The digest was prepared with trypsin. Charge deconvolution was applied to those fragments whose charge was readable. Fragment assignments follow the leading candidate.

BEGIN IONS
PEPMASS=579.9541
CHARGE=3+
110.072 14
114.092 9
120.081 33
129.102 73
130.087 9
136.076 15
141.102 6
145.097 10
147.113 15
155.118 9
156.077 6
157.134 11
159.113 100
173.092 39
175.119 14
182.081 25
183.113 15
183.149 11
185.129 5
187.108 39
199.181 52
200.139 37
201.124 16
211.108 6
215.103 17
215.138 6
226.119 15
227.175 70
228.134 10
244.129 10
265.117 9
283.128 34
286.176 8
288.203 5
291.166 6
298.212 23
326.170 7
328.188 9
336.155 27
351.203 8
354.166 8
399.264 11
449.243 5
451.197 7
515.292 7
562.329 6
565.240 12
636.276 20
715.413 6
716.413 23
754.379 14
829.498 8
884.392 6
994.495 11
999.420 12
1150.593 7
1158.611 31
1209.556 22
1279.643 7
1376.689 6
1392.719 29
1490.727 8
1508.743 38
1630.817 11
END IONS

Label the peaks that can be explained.
147.113,y1
291.166,y3
451.197,y4
565.240,y5
636.276,y6
884.392,y8
999.420,y9
1209.556,y11
187.108,b2
286.176,b3
129.102,y1-H2O
130.087,y1-NH3
159.113,a2
326.170,internal PID
120.081,imm. F

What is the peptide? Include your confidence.
SVVDKPIDTFANC(cam)SGK, 99%

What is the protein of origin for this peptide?
Protein 4.1 homolog isoform X1 (LOC118277426, A0A9R0DGM8, Spodoptera frugiperda), residues 1008 to 1023; number of other genes with the same peptide: 1.